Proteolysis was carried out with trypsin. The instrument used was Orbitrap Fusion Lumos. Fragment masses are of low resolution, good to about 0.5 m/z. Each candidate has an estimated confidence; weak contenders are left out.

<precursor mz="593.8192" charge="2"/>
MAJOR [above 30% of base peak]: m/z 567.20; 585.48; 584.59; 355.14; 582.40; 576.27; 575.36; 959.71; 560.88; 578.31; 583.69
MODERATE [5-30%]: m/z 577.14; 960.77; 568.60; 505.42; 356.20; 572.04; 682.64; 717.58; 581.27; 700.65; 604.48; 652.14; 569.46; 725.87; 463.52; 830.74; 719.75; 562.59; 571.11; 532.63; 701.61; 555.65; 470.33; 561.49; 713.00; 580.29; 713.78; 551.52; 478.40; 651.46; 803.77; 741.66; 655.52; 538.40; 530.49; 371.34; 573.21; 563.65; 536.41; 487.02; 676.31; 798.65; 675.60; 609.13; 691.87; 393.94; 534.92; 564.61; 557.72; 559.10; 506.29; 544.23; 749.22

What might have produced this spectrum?
VQELLVGEDGK
Certainty: 98%
Other candidates: nothing close

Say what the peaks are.
505.42 -> y5, 604.48 -> y6, 717.58 -> y7, 830.74 -> y8, 959.71 -> y9, 470.33 -> b4, 682.64 -> b6, 506.29 -> y5+i, 960.77 -> y9+i

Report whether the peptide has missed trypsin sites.
Zero missed sites.

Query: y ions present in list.
y5, y6, y7, y8 and y9.